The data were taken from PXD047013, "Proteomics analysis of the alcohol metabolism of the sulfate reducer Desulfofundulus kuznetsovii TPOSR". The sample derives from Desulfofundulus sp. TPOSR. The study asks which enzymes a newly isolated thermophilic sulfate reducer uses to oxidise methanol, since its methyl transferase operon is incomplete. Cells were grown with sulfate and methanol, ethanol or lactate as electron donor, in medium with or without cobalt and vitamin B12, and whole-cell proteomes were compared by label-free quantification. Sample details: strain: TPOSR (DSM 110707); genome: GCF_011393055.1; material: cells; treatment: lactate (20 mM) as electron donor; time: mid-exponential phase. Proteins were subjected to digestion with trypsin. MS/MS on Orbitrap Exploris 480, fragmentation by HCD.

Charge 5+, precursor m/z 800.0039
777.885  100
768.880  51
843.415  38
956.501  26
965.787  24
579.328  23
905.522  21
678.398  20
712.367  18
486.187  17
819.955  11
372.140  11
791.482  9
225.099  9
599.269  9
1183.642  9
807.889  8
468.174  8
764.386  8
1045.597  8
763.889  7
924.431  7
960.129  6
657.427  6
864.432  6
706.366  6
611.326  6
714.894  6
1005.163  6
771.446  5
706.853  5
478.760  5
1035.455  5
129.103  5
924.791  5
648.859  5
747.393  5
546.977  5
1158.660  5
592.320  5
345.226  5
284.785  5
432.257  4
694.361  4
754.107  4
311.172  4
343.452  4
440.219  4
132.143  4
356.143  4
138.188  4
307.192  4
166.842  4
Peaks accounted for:
345.226  y3
432.257  y4
579.328  y5
678.398  y6
791.482  y7
905.522  y8
225.099  b2
356.143  b3
706.853  b13++
807.889  b15++
864.432  b16++
965.787  b27+++
311.172  int. PVN
Top candidate: SHMVMPHGIHATISDLVTQAHVGMDNDPVNLVFSAVR, probable, 90%
Cleavages seen: 12 of 36; Measured neutral mass: 3994.983 Da; Stretches of unproven order: S1-H2, V4-I13, S14-D15, V17-D27, P28-V29, A35-R37